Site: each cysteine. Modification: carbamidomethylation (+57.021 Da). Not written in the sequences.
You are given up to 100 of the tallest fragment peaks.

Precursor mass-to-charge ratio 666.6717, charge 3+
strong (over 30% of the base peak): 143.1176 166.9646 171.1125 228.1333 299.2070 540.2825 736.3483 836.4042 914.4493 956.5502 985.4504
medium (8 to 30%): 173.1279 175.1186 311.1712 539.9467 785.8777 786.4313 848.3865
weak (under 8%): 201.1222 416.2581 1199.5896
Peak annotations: y1 +R at 175.1186 | y7 at 848.3865 | y8 +H at 985.4504 | y10 +TL at 1199.5896 | y13^2 +SNA at 736.3483 | y14^2 +V at 785.8777 | y15^2 +T at 836.4042 | y17^2 +GV at 914.4493 | b2 +VA at 171.1125 | b3 +G at 228.1333 | a2 at 143.1176 | internal VT-28 at 173.1279 | internal VT at 201.1222
Match: VAGVTVSNATLHNMDEIAR
Confidence: 0.99
Modifications: none
Chemical formula: C83H140N26O29S
Monoisotopic mass: 1997.0000 Da
Share of listed intensity explained: 66%
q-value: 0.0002
Measured neutral mass: 1996.993 Da

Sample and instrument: Origin (species): Pseudomonas putida KT2440. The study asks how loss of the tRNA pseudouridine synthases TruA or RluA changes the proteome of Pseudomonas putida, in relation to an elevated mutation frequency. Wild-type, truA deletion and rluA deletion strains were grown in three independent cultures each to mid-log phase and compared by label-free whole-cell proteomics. The sample: strain: PaW85 (KT2440 isogenic); material: whole cells; genotype: rluA deletion; medium: M9 glucose + casamino acids; time: mid-log phase. Digest: trypsin. These spectra were measured on LTQ Orbitrap XL.